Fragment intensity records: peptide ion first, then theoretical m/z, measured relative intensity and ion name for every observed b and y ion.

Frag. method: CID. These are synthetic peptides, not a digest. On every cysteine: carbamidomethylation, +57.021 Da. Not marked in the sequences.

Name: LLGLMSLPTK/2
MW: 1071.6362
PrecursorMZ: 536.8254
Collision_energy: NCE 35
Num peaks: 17
227.175 24 b_2
284.197 14 b_3
338.689 3 y_6^2
345.213 17 y_3
397.281 13 b_4
423.741 2 y_8^2
458.297 14 y_4
480.283 6 y_9^2
528.321 20 b_5
545.329 21 y_5
615.353 5 b_6
676.370 51 y_6
728.438 9 b_7
789.454 6 y_7
846.475 100 y_8
926.538 2 b_9
959.559 4 y_9

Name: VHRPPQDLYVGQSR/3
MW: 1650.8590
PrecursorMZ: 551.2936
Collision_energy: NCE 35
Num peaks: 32
175.119 2 y_1
237.135 12 b_2
262.151 2 y_2
273.653 1 y_5^2
294.174 3 b_5^2
355.185 2 y_6^2
358.204 5 b_6^2
390.210 3 y_3
393.236 12 b_3
411.727 3 y_7^2
415.717 42 b_7^2
447.231 39 y_4
469.241 2 y_8^2
472.259 34 b_8^2
490.288 3 b_4
533.270 24 y_9^2
546.299 30 y_5
581.796 3 y_10^2
603.325 31 b_10^2
630.323 42 y_11^2
631.836 6 b_11^2
695.865 3 b_12^2
708.373 100 y_12^2
709.363 47 y_6
715.400 4 b_6
739.381 3 b_13^2
776.903 17 y_13^2
822.447 12 y_7
830.427 5 b_7
937.474 5 y_8
943.511 5 b_8
1106.574 2 b_9

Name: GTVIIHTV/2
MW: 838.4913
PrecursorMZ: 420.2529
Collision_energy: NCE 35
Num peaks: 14
159.076 16 b_2
219.134 9 y_2
258.145 16 b_3
341.218 60 y_6^2
356.193 22 y_3
361.713 12 b_7^2
371.229 55 b_4
391.742 1 y_7^2
469.277 86 y_4
484.313 15 b_5
582.361 100 y_5
621.372 11 b_6
681.429 50 y_6
722.420 8 b_7

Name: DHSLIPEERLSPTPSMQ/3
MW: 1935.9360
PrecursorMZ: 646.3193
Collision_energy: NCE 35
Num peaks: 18
278.117 3 y_2
462.202 27 y_4
539.270 3 b_9^2
563.249 1 y_5
566.293 5 b_5
573.285 3 y_10^2
595.812 10 b_10^2
637.806 1 y_11^2
639.328 2 b_11^2
660.302 9 y_6
686.332 2 y_12^2
687.854 1 b_12^2
738.378 50 b_13^2
742.874 1 y_13^2
747.334 3 y_7
786.904 1 b_14^2
830.420 20 b_15^2
895.941 100 b_16^2

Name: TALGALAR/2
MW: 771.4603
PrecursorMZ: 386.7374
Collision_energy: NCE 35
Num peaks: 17
173.092 47 b_2
175.119 18 y_1
215.642 2 y_4^2
244.153 4 y_5^2
246.156 7 y_2
286.176 26 b_3
300.695 33 y_6^2
336.214 2 y_7^2
343.198 8 b_4
359.240 15 y_3
414.235 7 b_5
430.277 10 y_4
487.299 62 y_5
527.319 5 b_6
598.356 3 b_7
600.383 100 y_6
671.420 2 y_7

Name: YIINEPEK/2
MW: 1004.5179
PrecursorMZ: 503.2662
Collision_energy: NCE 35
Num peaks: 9
277.155 28 b_2
373.208 4 y_3
390.239 3 b_3
616.294 16 y_5
633.324 2 b_5
729.378 100 y_6
730.377 13 b_6
842.462 3 y_7
859.420 1 b_7

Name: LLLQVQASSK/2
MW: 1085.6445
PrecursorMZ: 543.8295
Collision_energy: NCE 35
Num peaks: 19
227.175 33 b_2
234.145 4 y_2
321.177 10 y_3
340.259 10 b_3
374.203 2 y_7^2
392.214 15 y_4
430.745 57 y_8^2
468.318 10 b_4
487.287 6 y_9^2
520.273 25 y_5
567.386 12 b_5
619.341 43 y_6
695.445 8 b_6
747.400 50 y_7
766.482 8 b_7
853.514 5 b_8
860.484 100 y_8
940.546 2 b_9
973.568 4 y_9

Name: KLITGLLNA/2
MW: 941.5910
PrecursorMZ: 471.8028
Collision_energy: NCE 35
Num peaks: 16
204.098 24 y_2
228.663 1 b_4^2
242.186 3 b_2
317.182 24 y_3
355.270 49 b_3
370.257 14 b_7^2
427.279 100 b_8^2
430.266 3 y_4
456.318 18 b_4
487.287 12 y_5
513.340 4 b_5
588.335 43 y_6
626.424 45 b_6
701.419 4 y_7
739.508 66 b_7
853.551 10 b_8

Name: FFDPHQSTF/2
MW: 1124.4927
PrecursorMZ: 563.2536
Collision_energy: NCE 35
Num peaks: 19
166.086 6 y_1
267.134 75 y_2
295.144 36 b_2
354.166 2 y_3
410.171 43 b_3
416.185 5 y_7^2
430.190 1 b_7^2
480.714 27 b_8^2
482.225 7 y_4
489.719 10 y_8^2
507.224 2 b_4
619.283 22 y_5
644.283 9 b_5
716.336 86 y_6
772.341 10 b_6
831.363 100 y_7
859.373 8 b_7
960.421 17 b_8
978.432 8 y_8

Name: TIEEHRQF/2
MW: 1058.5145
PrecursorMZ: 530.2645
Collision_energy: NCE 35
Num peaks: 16
166.086 3 y_1
215.139 27 b_2
294.145 8 y_2
344.182 8 b_3
358.677 3 y_5^2
383.696 3 b_6^2
423.199 59 y_6^2
447.725 57 b_7^2
450.246 33 y_3
473.224 9 b_4
479.741 20 y_7^2
587.305 51 y_4
610.283 11 b_5
716.347 36 y_5
766.384 16 b_6
845.390 100 y_6

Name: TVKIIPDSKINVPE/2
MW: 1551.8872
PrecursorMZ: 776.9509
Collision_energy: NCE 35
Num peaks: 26
245.113 33 y_2
329.218 5 b_3
344.182 3 y_3
427.753 1 b_8^2
442.302 32 b_4
555.386 76 b_5
556.303 27 y_10^2
605.364 2 b_11^2
612.845 1 y_11^2
652.439 3 b_6
654.898 43 b_12^2
676.893 30 y_12^2
699.404 3 y_6
703.424 11 b_13^2
726.427 2 y_13^2
767.466 5 b_7
786.436 7 y_7
854.498 3 b_8
901.463 3 y_8
982.593 5 b_9
998.515 100 y_9
1095.677 6 b_10
1111.599 26 y_10
1209.720 5 b_11
1224.683 10 y_11
1308.789 93 b_12

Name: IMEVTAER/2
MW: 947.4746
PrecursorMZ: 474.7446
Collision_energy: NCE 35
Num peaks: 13
175.119 3 y_1
245.132 28 b_2
304.162 3 y_2
352.682 1 y_6^2
374.174 16 b_3
375.199 11 y_3
418.203 4 y_7^2
574.291 3 b_5
575.315 25 y_5
645.328 2 b_6
704.357 100 y_6
774.370 1 b_7
835.398 7 y_7